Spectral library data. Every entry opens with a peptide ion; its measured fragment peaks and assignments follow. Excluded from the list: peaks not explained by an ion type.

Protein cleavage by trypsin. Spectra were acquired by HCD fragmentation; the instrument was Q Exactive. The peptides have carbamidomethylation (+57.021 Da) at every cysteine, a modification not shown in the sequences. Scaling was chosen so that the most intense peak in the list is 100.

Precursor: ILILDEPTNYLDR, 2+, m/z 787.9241
* 136.075 13 <Y immonium>
* 175.118 28 <y(1)+>
* 199.179 67 <a(2)+>
* 201.123 7 <internal LD-CO>
* 227.174 100 <b(2)+>
* 229.119 7 <internal LD>
* 290.145 8 <y(2)+>
* 340.258 21 <b(3)+>
* 342.200 13 <internal ILD>
* 358.161 7 <internal LDE>
* 455.282 7 <internal LILD>
* 471.242 8 <internal ILDE>
* 781.378 10 <y(6)+>
* 878.430 82 <y(7)+>
* 989.472 11 <y(8)-H2O+>
* 1007.473 48 <y(8)+>
* 1122.500 91 <y(9)+>
* 1235.585 72 <y(10)+>
* 1348.676 25 <y(11)+>
Confidence in the match: 0.99